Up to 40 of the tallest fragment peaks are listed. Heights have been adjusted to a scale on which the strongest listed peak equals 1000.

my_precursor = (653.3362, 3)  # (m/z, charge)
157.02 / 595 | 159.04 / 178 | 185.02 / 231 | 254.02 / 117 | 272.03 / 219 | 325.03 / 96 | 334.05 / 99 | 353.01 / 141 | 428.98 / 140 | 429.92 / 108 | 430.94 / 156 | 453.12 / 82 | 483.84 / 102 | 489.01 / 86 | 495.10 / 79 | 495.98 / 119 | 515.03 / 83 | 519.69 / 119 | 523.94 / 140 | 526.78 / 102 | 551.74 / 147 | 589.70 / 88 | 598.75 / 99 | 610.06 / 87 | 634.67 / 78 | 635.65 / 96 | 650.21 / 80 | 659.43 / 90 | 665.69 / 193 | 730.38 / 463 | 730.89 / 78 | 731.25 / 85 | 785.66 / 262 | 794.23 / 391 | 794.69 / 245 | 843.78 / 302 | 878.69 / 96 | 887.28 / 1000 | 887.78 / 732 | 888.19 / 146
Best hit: AISVQEIDNVVRDQSER, 99%
Elemental formula: C80H136N26O31
Monoisotopic mass: 1956.9865 Da
Matched intensity: 50%
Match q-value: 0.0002
Source protein: Periplasmic chaperone PpiD (H16_A1499, Q0KBJ0)
Protein positions: 49-65
Peak labels:
887.28 → y15²⁺
157.02 → a2 or y1-H2O
730.38 → y12²⁺
794.23 → y13²⁺
843.78 → y14²⁺
185.02 → b2
272.03 → b3
665.69 → y11²⁺
551.74 → y9²⁺
428.98 → b8²⁺
254.02 → b3-H2O
495.10 → y8²⁺

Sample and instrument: The sample comes from Cupriavidus necator H16. Sample conditions: strain: H16 (ATCC 17699); material: cell pellet; medium: defined minimal medium DSM 55 modified. Digestion protease: trypsin. Instrument used: Orbitrap Fusion Lumos. Fragment tolerance: 0.5 m/z.